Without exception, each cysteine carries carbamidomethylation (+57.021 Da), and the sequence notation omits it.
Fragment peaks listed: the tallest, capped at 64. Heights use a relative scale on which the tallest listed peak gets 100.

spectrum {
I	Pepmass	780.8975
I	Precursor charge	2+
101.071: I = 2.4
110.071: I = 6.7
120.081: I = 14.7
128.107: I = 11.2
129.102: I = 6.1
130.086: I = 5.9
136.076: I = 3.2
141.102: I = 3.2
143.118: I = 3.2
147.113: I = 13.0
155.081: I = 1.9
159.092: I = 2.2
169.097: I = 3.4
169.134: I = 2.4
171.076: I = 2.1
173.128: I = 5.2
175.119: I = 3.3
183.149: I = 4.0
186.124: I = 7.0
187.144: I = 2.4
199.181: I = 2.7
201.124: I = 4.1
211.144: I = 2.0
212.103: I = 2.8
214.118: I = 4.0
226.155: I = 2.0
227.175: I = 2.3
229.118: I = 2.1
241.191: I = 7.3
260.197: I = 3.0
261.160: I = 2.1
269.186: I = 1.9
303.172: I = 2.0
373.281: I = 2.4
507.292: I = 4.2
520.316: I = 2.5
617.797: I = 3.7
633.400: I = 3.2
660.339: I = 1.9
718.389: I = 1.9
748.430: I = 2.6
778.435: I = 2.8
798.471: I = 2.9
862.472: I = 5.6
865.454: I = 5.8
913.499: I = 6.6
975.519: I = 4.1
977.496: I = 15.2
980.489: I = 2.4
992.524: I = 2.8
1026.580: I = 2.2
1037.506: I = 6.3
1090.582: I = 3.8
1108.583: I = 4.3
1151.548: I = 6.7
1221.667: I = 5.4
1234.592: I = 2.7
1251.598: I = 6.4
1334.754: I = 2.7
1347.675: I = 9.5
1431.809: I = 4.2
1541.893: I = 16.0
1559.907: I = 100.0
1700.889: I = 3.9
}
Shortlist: {"NVGPSNDVLEELFK": "high"}
Modifications: none; Chemical formula: C69H109N17O24; Error: -1.7 ppm; Order taken from the database: N1-V2, G3-N6, D7-V8, L9-F13
Peak identities: 120.081 immonium F; 129.102 y1-H2O; 130.086 y1-NH3; 147.113 y1; 186.124 a2; 214.118 b2; 778.435 y6; 992.524 y8; 1347.675 y12

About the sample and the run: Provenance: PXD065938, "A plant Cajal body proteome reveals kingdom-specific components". Organism: Nicotiana benthamiana. Experimental condition: material: leaf nuclear fractions and isolated Cajal bodies; extract: fluorescence-activated sorted nuclei and particles, crosslink reversed; method: label-free, Orbitrap Exploris 480, top20 HCD; pooled peak list. Digestion enzyme: trypsin. Fragments with a clear isotope pattern were recalculated as singly charged ions.